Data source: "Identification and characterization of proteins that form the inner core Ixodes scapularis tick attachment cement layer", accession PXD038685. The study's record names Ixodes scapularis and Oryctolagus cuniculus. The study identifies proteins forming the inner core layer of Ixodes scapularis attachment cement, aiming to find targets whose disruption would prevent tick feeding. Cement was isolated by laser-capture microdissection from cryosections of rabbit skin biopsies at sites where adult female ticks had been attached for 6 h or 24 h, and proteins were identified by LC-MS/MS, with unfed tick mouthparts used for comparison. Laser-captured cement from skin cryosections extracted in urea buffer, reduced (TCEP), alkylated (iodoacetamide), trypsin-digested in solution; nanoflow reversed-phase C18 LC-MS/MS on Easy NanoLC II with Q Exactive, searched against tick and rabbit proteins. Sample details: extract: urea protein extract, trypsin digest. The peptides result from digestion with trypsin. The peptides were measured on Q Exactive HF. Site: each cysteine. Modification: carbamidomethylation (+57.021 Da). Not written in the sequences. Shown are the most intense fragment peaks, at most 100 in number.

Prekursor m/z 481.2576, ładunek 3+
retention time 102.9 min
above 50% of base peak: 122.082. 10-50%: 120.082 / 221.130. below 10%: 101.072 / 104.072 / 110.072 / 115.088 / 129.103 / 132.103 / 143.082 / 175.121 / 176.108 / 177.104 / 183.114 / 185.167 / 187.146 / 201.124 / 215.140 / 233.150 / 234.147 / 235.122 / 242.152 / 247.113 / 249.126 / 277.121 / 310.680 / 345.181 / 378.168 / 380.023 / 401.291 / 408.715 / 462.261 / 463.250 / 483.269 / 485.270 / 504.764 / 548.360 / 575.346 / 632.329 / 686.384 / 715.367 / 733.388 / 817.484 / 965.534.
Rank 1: TFEVPHLHFTTL, 80%
Observed mass: 1440.751 Da
Marked peaks: 221.130 (a2), 120.082 (F immonium), 249.126 (b2), 132.103 (y1), 233.150 (y2), 378.168 (b3), 483.269 (y8(2+)), 965.534 (y8), 215.140 (y2-H2O), 110.072 (H immonium), 733.388 (int(PHLHFT)), 463.250 (y4-H2O)